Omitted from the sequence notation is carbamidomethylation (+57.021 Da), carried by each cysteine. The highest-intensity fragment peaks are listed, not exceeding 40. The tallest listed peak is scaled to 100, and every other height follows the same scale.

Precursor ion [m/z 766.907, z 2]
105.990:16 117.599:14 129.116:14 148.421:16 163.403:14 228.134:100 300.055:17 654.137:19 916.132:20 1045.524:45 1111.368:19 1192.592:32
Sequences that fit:
  INIFEEAVNNNKK (prob. 90%)
Chemical formula: C67H109N19O22
Calculated mass: 1531.7995 Da
Share of listed intensity explained: 54%
Cleavages seen: 3 of 12
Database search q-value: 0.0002
Residues whose order the peaks leave open: I1-N2, E5-K13
Assignments:
1045.524,y9
1192.592,y10
228.134,b2

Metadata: The sample comes from Flavobacterium johnsoniae. Peptides were produced with trypsin as the protease. Spectrometer: Q Exactive Plus. Fragments with a clear isotope pattern were recalculated as singly charged ions.